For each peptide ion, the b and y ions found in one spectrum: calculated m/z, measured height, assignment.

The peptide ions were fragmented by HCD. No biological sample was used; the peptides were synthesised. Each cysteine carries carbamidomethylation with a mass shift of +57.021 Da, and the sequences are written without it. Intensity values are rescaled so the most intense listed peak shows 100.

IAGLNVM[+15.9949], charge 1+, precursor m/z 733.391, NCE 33
166.053 ... 100 y1+
185.128 ... 27 b2+
242.150 ... 88 b3+
265.122 ... 87 y2+
355.234 ... 18 b4+
379.165 ... 53 y3+
469.277 ... 43 b5+
568.345 ... 35 b6+

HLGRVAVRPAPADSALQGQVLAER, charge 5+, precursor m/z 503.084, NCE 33
175.119 ... 17 y1+
244.645 ... 3 y4++
251.150 ... 3 b2+
304.162 ... 5 y2+
353.217 ... 1 b10+++
375.199 ... 31 y3+
409.247 ... 2 b12+++
447.590 ... 19 b13+++
476.600 ... 37 b14+++
488.283 ... 67 y4+
500.279 ... 17 b15+++
529.323 ... 2 b10++
537.974 ... 1 b16+++
587.351 ... 43 y5+
599.667 ... 3 b18+++
613.367 ... 5 b12++
670.881 ... 46 b13++
714.397 ... 52 b14++
715.410 ... 22 y6+
735.413 ... 2 y21+++
749.916 ... 100 b15++
772.431 ... 32 y7+
806.458 ... 23 b16++
870.487 ... 3 b17++
898.998 ... 3 b18++
900.490 ... 5 y8+
963.027 ... 2 b19++

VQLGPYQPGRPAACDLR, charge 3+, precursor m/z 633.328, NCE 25
228.134 ... 40 b2+
288.203 ... 12 y2+
341.218 ... 7 b3+
398.240 ... 2 b4+
556.785 ... 9 y10++
620.814 ... 3 y11++
702.346 ... 1 y12++
750.872 ... 21 y13++
779.383 ... 64 y14++
802.388 ... 1 y7+
835.925 ... 100 y15++
899.954 ... 2 y16++